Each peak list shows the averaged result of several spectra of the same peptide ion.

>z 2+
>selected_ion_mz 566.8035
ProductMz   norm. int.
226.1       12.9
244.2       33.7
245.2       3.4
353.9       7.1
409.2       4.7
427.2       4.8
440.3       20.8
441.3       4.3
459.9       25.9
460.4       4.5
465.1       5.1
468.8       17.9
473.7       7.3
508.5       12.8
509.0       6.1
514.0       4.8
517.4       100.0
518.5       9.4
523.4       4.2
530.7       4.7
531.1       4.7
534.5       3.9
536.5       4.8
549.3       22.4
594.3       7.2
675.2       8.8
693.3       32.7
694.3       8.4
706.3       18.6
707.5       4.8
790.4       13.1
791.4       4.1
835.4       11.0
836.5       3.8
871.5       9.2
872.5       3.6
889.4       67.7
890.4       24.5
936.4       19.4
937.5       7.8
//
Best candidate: VPTEHEPVPK (confident)
Mods: none
Monoisotopic mass: 1131.5924 Da
Explained intensity: 81%
Order taken from the database: H5-E6, P9-K10
Identified fragments: y_2-H2O = 226.1; y_2 = 244.2; y_6++ = 353.9; b_4-H2O = 409.2; b_4 = 427.2; y_4 = 440.3; y_4 iso1 = 441.3; y_8-H2O++ = 459.9; y_8++ = 468.8; y_9++ = 517.4; b_6-H2O = 675.2; b_6 = 693.3; b_6 iso1 = 694.3; y_6 = 706.3; b_7 = 790.4; b_7 iso1 = 791.4; y_7 = 835.4; y_7 iso1 = 836.5; b_8-H2O = 871.5; b_8-H2O iso1 = 872.5; b_8 = 889.4; b_8 iso1 = 890.4; y_8 = 936.4; y_8 iso1 = 937.5

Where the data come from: Sampled organism(s): Schizosaccharomyces pombe. Peptide fragmentation: CID. The fragment scans are low resolution (about ±0.5 m/z).